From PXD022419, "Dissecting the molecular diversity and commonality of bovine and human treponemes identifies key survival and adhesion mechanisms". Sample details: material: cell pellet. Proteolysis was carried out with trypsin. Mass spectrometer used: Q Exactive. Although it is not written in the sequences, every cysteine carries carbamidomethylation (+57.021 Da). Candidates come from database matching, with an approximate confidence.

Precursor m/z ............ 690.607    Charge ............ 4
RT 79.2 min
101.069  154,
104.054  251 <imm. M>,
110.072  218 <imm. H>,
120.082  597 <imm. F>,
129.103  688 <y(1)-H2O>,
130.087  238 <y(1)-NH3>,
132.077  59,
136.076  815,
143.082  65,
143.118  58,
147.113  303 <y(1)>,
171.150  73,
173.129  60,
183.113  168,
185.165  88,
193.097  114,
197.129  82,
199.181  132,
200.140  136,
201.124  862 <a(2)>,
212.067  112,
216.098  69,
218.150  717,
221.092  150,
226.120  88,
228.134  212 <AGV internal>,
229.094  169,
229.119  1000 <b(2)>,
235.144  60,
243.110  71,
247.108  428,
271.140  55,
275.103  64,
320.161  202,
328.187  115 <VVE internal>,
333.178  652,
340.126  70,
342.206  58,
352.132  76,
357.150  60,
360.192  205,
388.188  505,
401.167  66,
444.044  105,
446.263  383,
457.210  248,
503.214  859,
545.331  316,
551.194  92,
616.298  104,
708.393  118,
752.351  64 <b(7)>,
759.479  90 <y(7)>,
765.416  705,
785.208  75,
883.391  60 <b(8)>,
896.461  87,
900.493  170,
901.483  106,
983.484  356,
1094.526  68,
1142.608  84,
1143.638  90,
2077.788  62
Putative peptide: DLGIHSEMFSDGVVELAEAGVITNKK
Est. probability: 60%
Precursor neutral mass: 2758.399 Da